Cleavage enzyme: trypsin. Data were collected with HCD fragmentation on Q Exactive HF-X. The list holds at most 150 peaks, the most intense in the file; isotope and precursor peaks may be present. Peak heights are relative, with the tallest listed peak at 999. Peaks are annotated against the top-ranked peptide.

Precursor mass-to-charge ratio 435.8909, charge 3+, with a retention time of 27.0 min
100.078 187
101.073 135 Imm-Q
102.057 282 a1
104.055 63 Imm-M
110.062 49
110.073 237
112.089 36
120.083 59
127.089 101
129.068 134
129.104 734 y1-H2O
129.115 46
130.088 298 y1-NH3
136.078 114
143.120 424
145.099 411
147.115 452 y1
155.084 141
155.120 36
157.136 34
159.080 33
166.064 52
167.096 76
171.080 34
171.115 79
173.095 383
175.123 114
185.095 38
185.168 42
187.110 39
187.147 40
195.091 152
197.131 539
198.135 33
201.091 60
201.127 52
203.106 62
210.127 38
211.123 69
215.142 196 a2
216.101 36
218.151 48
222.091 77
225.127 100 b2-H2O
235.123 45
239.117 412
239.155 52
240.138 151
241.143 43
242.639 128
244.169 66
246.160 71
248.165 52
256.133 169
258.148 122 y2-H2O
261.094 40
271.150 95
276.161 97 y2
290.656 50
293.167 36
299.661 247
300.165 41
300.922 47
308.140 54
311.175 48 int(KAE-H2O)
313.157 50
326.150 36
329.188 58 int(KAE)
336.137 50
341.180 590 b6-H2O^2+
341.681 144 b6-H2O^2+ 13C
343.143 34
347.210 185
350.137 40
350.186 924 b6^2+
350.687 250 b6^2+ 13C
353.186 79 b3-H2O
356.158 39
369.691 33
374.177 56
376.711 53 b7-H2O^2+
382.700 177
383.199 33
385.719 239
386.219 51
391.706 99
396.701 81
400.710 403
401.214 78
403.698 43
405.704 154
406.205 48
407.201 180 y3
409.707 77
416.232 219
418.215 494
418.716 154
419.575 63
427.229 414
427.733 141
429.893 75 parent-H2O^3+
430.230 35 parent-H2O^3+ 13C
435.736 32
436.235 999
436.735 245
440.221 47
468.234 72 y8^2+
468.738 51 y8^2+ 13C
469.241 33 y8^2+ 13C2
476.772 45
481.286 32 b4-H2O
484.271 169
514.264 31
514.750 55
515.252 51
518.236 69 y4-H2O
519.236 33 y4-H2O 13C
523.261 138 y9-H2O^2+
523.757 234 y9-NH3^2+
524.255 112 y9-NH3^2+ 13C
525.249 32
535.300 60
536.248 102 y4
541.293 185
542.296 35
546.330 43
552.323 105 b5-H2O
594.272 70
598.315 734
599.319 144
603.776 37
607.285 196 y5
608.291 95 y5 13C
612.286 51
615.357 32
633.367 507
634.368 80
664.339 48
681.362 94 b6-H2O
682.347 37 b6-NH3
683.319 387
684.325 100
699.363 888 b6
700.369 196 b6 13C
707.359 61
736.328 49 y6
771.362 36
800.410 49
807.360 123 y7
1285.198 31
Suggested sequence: EIQKAEAEMEK (firm)
Molecular formula: C54H92N14O21S; Error: +17.3 ppm; Intensity explained: 35%; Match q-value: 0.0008; Species: Brochothrix thermosphacta; Observed mass: 1304.651 Da; Order taken from the database: E1-Q3